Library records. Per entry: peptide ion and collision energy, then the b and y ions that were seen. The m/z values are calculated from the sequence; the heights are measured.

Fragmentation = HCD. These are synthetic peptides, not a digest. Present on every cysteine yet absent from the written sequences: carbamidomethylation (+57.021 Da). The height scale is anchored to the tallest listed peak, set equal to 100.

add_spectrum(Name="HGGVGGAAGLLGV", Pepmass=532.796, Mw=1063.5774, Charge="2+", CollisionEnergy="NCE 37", mass_to_charge=[118.0863, 175.1077, 195.0876, 252.1091, 268.6324, 288.1918, 304.1510, 332.6617, 351.1775, 389.2037, 408.1990, 465.2205, 536.2576, 607.2947, 664.3162, 777.4002, 890.4843, 947.5057], intensity=[13, 24, 3, 2, 3, 10, 22, 17, 4, 3, 2, 4, 16, 8, 100, 91, 13, 6], annotation=["y1", "y2", "b2", "b3", "b7^2", "y3", "b8^2", "b9^2", "b4", "b10^2", "b5", "b6", "b7", "b8", "b9", "b10", "b11", "b12"])

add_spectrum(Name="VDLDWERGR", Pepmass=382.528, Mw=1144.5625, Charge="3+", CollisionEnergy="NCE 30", mass_to_charge=[175.1190, 194.6244, 215.1026, 232.1404, 259.1457, 352.1854, 388.2415, 409.6988, 457.7220, 466.2408, 517.2841, 523.7543, 703.3634, 818.3904], intensity=[4, 9, 7, 6, 2, 92, 3, 16, 3, 82, 1, 100, 2, 2], annotation=["y1", "y3^2", "b2", "y2", "y4^2", "y5^2", "y3", "y6^2", "b7^2", "y7^2", "y4", "y8^2", "y5", "y6"])

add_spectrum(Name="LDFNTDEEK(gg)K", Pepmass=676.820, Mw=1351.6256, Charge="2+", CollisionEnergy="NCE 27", mass_to_charge=[147.1128, 229.1183, 376.1867, 389.2507, 489.2303, 490.2296, 518.2933, 562.7646, 591.2773, 620.2780, 647.3359, 706.3043, 762.3628, 863.4105, 977.4534, 1124.5219, 1206.5273, 1239.5488], intensity=[19, 57, 21, 28, 7, 14, 17, 71, 6, 27, 25, 7, 67, 97, 100, 50, 9, 29], annotation=["y1", "b2", "b3", "y2", "y7^2", "b4", "y3", "y8^2", "b5", "y9^2", "y4", "b6", "y5", "y6", "y7", "y8", "b9", "y9"])